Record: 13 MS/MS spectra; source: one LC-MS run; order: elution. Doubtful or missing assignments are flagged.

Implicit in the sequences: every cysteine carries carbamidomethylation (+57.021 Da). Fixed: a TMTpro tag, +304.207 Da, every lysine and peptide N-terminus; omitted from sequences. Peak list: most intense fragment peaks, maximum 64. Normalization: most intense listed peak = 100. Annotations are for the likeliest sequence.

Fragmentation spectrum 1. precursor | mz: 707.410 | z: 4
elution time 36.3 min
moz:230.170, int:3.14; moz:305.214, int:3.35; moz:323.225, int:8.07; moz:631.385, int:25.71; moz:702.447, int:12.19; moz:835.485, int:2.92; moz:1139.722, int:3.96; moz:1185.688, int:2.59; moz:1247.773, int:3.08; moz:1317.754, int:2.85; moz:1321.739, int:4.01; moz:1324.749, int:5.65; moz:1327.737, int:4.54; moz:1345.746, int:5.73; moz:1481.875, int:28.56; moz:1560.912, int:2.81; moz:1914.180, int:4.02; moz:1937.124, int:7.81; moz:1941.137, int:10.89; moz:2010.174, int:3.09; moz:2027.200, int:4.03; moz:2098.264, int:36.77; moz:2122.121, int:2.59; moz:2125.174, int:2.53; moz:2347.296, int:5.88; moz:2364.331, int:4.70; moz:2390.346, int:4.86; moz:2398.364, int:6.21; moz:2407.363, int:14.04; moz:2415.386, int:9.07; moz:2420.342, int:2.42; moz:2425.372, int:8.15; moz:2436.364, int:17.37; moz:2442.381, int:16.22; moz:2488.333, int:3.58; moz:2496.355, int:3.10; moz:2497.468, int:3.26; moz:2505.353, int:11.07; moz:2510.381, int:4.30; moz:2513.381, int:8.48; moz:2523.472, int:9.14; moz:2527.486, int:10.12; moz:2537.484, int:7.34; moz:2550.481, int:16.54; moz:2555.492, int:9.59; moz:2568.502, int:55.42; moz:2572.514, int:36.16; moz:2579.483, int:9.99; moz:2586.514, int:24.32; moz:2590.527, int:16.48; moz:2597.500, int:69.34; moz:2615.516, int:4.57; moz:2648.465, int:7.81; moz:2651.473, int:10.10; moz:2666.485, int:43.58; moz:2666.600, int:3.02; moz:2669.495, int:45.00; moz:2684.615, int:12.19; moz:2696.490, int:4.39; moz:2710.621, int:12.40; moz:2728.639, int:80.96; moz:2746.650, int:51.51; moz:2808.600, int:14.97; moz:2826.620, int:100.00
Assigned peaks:
  702.447 y4
  1139.722 y8
  1481.875 y12
  1914.180 y13
  2098.264 y15
  1345.746 b6
  2125.174 b14
  631.385 b3-H3PO4
  1247.773 b6-H3PO4
  1327.737 b6-H2O
  2027.200 b14-H3PO4
  1317.754 a6
  2826.620 precursor
  305.214 whole tag
Proposed peptide: RTS[+79.9663]PSKPSSAPALRPGPK (confidence 0.70); alternatively RT[+79.9663]SPSKPSSAPALRPGPK (confidence 0.05)
The fragments leave the site open.

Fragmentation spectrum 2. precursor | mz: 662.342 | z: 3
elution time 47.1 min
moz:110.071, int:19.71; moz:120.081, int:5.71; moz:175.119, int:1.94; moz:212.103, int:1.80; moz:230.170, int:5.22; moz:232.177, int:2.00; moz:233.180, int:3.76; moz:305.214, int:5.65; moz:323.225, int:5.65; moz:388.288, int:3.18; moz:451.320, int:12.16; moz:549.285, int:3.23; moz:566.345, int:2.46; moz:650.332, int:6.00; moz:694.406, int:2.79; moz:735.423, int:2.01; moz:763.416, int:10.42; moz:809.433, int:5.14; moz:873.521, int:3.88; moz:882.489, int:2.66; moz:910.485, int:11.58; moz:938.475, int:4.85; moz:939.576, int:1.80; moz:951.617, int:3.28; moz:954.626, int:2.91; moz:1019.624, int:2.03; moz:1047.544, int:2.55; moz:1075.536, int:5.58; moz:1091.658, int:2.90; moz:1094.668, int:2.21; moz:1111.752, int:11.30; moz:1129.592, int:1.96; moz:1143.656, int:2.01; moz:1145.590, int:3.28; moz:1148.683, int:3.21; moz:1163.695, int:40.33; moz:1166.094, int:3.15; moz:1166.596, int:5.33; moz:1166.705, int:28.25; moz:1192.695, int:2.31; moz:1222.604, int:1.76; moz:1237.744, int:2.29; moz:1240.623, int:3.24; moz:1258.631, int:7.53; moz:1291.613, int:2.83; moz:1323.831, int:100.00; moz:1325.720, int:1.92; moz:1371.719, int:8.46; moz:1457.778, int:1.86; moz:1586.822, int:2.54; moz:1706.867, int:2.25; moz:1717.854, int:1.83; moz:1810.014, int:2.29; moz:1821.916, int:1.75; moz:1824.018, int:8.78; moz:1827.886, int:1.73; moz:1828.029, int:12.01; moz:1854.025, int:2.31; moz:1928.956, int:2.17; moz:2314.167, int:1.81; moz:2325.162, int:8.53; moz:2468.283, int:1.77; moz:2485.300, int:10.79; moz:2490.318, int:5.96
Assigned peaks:
  451.320 y1
  566.345 y2
  694.406 y3
  809.433 y4
  938.475 y5
  1075.536 y6
  1222.604 y7
  549.285 b2
  650.332 b3
  763.416 b4
  910.485 b5
  1047.544 b6
  1291.613 b8
  735.423 a4
  882.489 a5
  110.071 H immonium
  120.081 F immonium
  305.214 whole tag
Proposed peptide: EDTLFHEDQDK (confidence 0.99)
Monoisotopic mass: 1984.0035 Da | Matched intensity: 24%

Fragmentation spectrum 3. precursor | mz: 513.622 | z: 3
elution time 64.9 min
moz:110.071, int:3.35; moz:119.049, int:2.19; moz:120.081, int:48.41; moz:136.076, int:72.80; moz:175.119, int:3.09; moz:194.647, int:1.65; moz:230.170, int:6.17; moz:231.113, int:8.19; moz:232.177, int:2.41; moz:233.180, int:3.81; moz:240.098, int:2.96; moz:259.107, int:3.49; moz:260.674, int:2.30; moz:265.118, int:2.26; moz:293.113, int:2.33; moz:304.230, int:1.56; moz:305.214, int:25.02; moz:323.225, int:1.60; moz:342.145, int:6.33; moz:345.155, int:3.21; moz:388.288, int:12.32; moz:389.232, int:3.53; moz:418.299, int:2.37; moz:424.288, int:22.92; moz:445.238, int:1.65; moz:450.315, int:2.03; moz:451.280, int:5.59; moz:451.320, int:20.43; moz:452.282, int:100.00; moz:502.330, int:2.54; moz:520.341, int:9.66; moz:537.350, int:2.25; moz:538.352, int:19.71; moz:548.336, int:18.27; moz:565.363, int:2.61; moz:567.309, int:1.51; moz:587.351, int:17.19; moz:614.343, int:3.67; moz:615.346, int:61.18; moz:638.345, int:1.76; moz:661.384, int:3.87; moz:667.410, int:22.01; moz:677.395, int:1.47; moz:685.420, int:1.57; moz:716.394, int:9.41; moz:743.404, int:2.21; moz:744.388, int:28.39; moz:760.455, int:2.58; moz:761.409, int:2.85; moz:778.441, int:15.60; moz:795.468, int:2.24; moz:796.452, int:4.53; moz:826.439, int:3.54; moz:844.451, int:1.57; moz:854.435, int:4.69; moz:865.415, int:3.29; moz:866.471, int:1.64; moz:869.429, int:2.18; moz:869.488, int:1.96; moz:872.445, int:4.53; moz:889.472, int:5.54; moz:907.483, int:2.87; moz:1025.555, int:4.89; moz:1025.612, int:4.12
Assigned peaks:
  451.320 y1
  520.341 y2
  260.674 y2²⁺
  667.410 y3
  795.468 y4
  452.282 b1
  615.346 b2
  744.388 b3
  872.445 b4
  502.330 y2-H2O
  778.441 y4-NH3
  389.232 y4-H2O²⁺
  907.483 y5-NH3
  854.435 b4-H2O
  424.288 a1
  587.351 a2
  716.394 a3
  844.451 a4
  265.118 YE-CO internal
  293.113 YE internal
  345.155 QFS[-18.0106] internal
  120.081 F immonium
  136.076 Y immonium
  305.214 whole tag
Proposed peptide: FYEQFS[-18.0106]K (confidence 0.85)
Monoisotopic mass: 1537.8426 Da | Matched intensity: 74%

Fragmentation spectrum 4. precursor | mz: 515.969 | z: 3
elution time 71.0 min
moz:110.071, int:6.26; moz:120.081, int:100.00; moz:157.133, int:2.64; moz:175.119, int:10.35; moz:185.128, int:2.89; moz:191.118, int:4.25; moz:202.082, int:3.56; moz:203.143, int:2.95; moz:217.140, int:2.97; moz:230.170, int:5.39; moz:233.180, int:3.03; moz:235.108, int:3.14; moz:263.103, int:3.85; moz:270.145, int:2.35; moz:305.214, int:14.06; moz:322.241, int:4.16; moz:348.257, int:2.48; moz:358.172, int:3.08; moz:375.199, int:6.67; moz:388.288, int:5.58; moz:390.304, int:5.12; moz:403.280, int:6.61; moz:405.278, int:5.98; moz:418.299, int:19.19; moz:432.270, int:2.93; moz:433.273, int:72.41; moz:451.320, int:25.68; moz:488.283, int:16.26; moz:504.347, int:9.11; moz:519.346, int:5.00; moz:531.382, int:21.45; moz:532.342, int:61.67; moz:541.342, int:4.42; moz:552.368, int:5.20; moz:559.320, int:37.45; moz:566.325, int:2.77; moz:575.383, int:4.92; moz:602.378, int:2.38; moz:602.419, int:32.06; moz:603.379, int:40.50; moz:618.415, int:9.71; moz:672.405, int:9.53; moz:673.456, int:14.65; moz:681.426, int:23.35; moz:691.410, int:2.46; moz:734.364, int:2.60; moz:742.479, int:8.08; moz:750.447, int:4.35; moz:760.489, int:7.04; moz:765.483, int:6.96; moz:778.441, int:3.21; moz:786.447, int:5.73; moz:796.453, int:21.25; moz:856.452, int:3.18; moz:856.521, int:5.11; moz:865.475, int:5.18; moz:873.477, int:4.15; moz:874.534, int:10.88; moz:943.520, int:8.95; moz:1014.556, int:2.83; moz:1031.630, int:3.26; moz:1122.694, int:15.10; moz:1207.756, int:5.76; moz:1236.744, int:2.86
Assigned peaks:
  451.320 y1
  681.426 y3
  796.453 y4
  943.520 y5
  1014.556 y6
  433.273 b1
  532.342 b2
  603.379 b3
  750.447 b4
  865.475 b5
  778.441 y4-H2O
  405.278 a1
  504.347 a2
  575.383 a3
  235.108 FD-CO internal
  263.103 FD internal
  120.081 F immonium
  305.214 whole tag
Proposed peptide: QVAFDFT[-18.0106]K (confidence 0.45)

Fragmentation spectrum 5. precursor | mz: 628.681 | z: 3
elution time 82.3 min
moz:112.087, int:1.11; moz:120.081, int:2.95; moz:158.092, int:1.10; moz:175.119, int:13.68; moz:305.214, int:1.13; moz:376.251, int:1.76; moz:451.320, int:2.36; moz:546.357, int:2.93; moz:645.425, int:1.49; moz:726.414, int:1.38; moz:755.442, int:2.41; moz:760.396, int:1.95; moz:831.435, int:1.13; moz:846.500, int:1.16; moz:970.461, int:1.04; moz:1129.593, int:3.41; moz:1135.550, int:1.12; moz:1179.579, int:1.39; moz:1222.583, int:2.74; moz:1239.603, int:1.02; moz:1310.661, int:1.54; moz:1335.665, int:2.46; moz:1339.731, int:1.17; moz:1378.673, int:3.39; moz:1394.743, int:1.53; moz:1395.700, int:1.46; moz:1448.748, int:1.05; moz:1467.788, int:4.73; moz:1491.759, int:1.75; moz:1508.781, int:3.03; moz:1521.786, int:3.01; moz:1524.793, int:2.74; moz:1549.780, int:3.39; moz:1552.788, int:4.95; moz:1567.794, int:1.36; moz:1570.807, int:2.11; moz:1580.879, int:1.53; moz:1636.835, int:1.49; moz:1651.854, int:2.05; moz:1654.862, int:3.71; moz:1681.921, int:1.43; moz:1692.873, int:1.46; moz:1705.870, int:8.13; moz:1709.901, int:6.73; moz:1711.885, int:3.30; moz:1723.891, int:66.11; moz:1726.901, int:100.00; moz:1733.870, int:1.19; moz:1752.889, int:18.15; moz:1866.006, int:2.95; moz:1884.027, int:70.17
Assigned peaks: nothing assigned
Proposed peptide: none found

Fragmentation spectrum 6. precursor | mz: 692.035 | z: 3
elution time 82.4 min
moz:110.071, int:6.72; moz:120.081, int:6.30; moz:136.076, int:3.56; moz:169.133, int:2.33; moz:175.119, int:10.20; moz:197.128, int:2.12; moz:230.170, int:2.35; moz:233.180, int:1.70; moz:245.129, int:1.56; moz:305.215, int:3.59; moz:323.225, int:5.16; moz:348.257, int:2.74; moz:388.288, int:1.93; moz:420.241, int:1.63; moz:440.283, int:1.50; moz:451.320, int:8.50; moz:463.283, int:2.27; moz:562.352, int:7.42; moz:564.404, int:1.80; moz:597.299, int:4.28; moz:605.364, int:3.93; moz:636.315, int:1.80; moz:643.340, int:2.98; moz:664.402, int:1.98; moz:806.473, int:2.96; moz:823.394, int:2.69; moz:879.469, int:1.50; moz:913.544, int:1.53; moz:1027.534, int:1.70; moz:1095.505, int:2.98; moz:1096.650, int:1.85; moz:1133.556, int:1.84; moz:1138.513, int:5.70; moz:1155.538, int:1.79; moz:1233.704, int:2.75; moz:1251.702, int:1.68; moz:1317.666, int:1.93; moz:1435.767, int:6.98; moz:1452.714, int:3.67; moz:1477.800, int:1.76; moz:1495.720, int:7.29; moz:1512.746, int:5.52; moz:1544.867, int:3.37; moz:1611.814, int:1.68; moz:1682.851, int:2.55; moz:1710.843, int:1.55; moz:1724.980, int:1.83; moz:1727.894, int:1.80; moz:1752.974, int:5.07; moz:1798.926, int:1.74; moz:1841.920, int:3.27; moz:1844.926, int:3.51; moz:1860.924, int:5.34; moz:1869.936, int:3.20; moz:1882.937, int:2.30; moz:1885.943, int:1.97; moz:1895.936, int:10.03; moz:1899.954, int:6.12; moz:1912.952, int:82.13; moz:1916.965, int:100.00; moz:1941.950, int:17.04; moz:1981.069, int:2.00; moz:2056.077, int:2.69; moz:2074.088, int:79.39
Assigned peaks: nothing assigned
Proposed peptide: unassigned

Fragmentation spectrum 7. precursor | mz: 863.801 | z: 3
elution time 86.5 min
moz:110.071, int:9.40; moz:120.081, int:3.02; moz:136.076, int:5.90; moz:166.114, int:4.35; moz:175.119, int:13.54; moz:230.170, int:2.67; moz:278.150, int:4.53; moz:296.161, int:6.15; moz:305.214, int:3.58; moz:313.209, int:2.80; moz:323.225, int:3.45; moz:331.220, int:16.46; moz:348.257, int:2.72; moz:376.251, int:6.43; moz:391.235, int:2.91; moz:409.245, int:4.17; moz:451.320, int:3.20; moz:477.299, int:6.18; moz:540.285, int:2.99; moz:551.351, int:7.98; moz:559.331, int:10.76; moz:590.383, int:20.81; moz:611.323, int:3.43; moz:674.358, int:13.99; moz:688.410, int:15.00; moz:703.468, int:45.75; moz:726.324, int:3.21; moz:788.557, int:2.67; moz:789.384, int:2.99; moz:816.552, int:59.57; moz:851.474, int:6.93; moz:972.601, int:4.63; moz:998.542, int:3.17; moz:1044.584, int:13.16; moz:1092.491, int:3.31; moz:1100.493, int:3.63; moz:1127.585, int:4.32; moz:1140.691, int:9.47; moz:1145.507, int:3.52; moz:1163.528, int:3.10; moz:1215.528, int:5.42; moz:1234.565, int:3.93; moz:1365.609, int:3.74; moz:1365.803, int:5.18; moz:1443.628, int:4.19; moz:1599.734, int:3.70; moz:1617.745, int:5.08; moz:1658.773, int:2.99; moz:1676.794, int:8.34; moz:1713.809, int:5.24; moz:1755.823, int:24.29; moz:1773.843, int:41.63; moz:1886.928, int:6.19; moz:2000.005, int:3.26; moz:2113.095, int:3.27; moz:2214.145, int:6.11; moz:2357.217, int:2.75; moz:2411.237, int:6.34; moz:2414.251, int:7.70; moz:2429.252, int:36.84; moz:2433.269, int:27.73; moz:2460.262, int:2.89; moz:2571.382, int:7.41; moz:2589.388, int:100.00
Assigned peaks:
  175.119 y1
  331.220 y2
  166.114 y2²⁺
  559.331 y4
  674.358 y5
  789.384 y6
  1092.491 y9
  1163.528 y10
  1234.565 y11
  1365.609 y12
  1676.794 y15
  1773.843 y16
  1886.928 y17
  2000.005 y18
  2113.095 y19
  2214.145 y20
  376.251 b1
  477.299 b2
  590.383 b3
  703.468 b4
  816.552 b5
  313.209 y2-H2O
  1658.773 y15-H2O
  1755.823 y16-H2O
  348.257 a1
  788.557 a5
  2589.388 precursor
  278.150 PPT-H2O internal
  296.161 PPT internal
  409.245 LPPT internal
  540.285 PPTLM internal
  611.323 PPTLMA internal
  305.214 whole tag
Proposed peptide: ATLLLPPTLMAASSEDDIDRR (confidence 0.99)
Monoisotopic mass: 2588.3804 Da | Matched intensity: 66% | Species: Rattus norvegicus

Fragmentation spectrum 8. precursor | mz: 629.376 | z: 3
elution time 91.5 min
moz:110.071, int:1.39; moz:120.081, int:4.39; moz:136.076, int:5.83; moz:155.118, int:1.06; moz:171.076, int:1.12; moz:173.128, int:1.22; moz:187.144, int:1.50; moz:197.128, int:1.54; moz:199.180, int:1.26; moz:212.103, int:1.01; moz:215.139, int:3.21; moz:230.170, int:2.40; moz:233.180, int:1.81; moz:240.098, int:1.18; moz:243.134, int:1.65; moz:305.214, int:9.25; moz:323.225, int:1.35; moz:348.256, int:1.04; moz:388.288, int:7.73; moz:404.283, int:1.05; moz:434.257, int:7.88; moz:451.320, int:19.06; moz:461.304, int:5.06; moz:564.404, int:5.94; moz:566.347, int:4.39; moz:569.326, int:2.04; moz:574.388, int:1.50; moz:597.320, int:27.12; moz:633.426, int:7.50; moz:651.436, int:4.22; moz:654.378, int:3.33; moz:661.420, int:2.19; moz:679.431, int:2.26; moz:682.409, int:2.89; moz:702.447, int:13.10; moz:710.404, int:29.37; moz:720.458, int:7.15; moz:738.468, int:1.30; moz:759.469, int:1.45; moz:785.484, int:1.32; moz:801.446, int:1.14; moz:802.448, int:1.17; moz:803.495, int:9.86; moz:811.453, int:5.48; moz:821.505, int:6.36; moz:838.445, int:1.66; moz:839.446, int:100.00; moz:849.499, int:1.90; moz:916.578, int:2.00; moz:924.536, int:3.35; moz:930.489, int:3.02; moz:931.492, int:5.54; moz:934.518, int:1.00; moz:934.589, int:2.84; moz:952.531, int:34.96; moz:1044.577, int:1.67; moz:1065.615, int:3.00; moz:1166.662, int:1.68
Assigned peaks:
  451.320 y1
  564.404 y2
  651.436 y3
  720.458 y4
  821.505 y5
  934.589 y6
  434.257 b1
  597.320 b2
  710.404 b3
  839.446 b4
  952.531 b5
  1065.615 b6
  1166.662 b7
  633.426 y3-H2O
  702.447 y4-H2O
  803.495 y5-H2O
  916.578 y6-H2O
  934.518 b5-H2O
  569.326 a2
  682.409 a3
  811.453 a4
  924.536 a5
  171.076 TS[-18.0106] internal
  187.144 IT-CO internal
  197.128 IT-H2O internal
  215.139 IT internal
  243.134 IE internal
  136.076 Y immonium
  305.214 whole tag
Proposed peptide: EYIEIITS[-18.0106]SIK (confidence 0.60); alternatively EYIEIITSS[-18.0106]IK (confidence 0.20); alternatively EYIEIIT[-18.0106]SSIK (confidence 0.10)
The fragments leave the site open.
Species: Rattus norvegicus

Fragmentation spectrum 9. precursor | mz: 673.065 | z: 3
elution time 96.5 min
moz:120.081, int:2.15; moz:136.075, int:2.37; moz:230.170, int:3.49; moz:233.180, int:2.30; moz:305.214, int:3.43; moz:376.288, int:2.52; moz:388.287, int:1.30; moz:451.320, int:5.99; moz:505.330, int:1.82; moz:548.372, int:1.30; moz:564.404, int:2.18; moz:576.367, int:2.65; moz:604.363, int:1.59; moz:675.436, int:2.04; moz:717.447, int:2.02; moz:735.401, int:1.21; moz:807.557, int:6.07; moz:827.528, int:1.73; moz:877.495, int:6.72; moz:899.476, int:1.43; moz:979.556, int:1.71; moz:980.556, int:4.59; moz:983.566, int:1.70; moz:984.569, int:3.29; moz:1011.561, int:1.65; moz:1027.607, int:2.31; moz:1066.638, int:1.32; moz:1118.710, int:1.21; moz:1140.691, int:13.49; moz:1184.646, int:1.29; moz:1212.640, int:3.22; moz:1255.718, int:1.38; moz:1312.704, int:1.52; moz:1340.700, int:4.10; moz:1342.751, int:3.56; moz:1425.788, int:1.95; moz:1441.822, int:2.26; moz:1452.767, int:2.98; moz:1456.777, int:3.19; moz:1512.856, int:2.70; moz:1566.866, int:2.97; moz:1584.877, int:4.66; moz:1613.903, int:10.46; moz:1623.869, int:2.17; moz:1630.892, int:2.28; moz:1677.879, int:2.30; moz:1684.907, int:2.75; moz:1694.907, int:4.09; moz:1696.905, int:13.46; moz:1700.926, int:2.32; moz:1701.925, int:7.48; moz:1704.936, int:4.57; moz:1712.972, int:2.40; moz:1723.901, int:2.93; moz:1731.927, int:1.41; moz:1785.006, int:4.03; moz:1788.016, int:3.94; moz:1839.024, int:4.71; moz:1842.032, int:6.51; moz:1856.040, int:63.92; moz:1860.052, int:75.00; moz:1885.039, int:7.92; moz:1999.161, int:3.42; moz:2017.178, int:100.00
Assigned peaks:
  451.320 y1
  564.404 y2
  1027.607 y6
  1140.691 y7
  1255.718 y8
  1342.751 y9
  1441.822 y10
  1512.856 y11
  1613.903 y12
  505.330 b2
  576.367 b3
  675.436 b4
  877.495 b6
  1212.640 b9
  1340.700 b10
  1566.866 b12
  376.288 a1
  548.372 a3
  1184.646 a9
  1312.704 a10
  2017.178 precursor
  305.214 whole tag
Proposed peptide: VTAVSDIAEQLLK plus a sodium ion in place of a proton (+21.982 Da), site not determined (confidence 0.90)
Species: Rattus norvegicus

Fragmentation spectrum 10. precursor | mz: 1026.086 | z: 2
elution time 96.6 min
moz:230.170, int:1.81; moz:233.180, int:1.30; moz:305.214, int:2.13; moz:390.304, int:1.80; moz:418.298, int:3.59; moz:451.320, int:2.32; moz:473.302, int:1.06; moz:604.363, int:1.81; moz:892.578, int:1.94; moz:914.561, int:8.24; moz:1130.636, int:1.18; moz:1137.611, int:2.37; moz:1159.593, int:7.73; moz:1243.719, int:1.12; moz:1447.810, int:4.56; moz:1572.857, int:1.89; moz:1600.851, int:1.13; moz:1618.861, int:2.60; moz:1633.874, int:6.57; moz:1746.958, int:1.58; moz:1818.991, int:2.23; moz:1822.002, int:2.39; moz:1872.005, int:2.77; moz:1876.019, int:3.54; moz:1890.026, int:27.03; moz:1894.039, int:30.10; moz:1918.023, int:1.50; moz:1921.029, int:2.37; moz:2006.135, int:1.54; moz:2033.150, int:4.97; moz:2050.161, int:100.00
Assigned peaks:
  451.320 y1
  892.578 y5
  1130.636 y7
  1243.719 y8
  1447.810 y10
  1633.874 y12
  418.298 b1
  604.363 b3
  1159.593 b8
  1600.851 b12
  390.304 a1
  1572.857 a12
  305.214 whole tag
Proposed peptide: IGEGFLTDLSQLK + a sodium ion in place of a proton (+21.982 Da) (site open) (confidence 0.40)

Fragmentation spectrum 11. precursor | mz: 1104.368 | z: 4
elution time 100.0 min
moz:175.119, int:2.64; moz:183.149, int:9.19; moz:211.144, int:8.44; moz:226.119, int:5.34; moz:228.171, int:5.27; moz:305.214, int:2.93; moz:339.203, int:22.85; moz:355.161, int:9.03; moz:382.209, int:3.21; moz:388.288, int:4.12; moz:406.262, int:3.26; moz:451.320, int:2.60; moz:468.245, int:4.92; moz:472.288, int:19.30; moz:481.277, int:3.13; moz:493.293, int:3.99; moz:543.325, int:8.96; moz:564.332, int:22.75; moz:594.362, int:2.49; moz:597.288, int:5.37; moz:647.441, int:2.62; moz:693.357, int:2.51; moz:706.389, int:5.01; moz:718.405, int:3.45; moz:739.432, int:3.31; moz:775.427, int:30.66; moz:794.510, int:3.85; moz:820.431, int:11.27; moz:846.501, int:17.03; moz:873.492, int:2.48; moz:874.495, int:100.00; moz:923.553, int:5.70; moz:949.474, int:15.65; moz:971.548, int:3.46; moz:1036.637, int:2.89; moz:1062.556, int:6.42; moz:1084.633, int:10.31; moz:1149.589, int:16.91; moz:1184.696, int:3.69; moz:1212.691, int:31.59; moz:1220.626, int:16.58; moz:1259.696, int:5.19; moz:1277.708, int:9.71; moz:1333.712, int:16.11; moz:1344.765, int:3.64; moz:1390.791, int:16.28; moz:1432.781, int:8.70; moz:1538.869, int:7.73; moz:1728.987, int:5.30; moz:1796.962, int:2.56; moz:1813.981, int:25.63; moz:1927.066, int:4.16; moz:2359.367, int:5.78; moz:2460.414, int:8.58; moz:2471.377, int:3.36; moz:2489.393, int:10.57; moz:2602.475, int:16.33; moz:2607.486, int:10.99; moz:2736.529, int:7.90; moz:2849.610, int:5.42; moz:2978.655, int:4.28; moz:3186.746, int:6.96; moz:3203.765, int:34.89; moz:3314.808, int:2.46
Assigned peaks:
  451.320 y1
  1184.696 y8
  1538.869 y11
  1796.962 y13
  2489.393 y16
  406.262 b1
  2471.377 y16-H2O
  1084.633 b13-H2O²⁺
  305.214 whole tag
Proposed peptide: TLQKWM[+15.9949]AEVDVFLKEEWPALGDAEILK plus a sodium ion in place of a proton (+21.982 Da), site not determined (confidence 0.30); alternatively TLQKW[+15.9949]MAEVDVFLKEEWPALGDAEILK plus a sodium ion in place of a proton (+21.982 Da), site not determined (confidence 0.10)
The fragments leave the site open.

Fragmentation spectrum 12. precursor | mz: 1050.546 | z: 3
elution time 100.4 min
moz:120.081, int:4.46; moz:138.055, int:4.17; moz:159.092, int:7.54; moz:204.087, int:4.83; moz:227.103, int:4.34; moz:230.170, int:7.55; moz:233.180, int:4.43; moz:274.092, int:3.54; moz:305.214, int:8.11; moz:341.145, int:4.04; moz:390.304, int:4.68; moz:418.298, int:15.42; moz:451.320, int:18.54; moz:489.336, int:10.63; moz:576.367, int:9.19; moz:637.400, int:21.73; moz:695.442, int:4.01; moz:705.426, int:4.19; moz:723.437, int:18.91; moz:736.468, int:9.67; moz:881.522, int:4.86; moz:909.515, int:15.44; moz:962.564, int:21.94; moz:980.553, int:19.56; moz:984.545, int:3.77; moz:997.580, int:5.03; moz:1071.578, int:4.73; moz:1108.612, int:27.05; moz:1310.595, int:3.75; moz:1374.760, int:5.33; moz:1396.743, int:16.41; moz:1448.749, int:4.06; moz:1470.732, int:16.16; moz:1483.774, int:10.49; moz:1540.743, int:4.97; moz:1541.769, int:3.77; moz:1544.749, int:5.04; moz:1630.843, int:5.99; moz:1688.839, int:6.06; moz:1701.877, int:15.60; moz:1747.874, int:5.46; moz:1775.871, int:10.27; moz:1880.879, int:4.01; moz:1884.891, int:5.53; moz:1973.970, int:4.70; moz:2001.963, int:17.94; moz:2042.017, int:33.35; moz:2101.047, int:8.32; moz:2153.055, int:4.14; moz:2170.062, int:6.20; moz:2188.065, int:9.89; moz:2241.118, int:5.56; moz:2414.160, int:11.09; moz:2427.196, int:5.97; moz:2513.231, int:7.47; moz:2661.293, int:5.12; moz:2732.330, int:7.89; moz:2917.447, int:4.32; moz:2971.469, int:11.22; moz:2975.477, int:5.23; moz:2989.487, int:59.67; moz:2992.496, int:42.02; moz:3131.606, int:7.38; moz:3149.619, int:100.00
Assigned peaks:
  451.320 y1
  637.400 y2
  736.468 y3
  962.564 y5
  1396.743 y9
  1483.774 y10
  1630.843 y11
  1701.877 y12
  2042.017 y15
  2170.062 y16
  2241.118 y17
  2427.196 y18
  2661.293 y20
  2732.330 y21
  418.298 b1
  489.336 b2
  576.367 b3
  723.437 b4
  909.515 b5
  980.553 b6
  1108.612 b7
  1448.749 b10
  2001.963 b15
  2101.047 b16
  2188.065 b17
  2414.160 b19
  2513.231 b20
  2153.055 y16-NH3
  705.426 b4-H2O
  390.304 a1
  695.442 a4
  881.522 a5
  1973.970 a15
  3149.619 precursor
  227.103 PE internal
  341.145 PQD internal
  120.081 F immonium
  159.092 W immonium
  305.214 whole tag
Proposed peptide: LASFWAQPQDAFSPEVSPEVWK with a sodium ion in place of a proton (+21.982 Da); the site is not settled (confidence 0.90)
Species: Rattus norvegicus

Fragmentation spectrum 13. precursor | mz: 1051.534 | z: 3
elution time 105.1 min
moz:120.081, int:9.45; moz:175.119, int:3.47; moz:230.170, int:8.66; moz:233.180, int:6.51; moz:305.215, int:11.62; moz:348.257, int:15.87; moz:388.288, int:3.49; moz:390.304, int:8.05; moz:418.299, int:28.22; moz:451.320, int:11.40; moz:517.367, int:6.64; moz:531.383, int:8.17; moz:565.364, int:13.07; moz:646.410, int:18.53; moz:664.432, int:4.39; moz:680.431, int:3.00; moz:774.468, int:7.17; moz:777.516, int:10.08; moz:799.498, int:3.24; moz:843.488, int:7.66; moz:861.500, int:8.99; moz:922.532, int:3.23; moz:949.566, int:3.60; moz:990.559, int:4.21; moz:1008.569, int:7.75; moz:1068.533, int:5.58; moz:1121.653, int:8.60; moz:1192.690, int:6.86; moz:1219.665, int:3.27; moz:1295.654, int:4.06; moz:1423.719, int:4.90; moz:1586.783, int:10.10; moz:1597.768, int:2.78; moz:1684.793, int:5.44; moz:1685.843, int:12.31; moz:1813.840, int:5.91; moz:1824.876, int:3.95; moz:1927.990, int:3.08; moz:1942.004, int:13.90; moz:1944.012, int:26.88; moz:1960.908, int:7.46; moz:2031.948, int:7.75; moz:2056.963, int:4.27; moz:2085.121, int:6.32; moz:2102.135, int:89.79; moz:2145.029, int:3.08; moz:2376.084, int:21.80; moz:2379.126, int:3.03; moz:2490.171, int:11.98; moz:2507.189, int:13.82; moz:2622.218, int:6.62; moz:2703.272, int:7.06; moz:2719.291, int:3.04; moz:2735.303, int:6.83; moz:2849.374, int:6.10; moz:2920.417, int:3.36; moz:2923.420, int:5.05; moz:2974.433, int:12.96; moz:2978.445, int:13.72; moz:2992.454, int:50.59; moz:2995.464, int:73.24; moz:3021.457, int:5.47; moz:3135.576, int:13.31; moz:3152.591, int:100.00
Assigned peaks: nothing assigned
Proposed peptide: no reliable match

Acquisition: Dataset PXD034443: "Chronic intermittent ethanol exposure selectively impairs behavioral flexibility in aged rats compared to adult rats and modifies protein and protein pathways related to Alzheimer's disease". The sample derives from Rattus norvegicus. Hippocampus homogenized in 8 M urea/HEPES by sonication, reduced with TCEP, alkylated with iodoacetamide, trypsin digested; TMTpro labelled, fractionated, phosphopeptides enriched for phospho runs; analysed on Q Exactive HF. The sample: material: hippocampus; time: aged (70 weeks old at start); tmt mix: ethanol gavage and water gavage rats; fraction: 11. Proteolysis was carried out with trypsin. MS instrument: Q Exactive HF.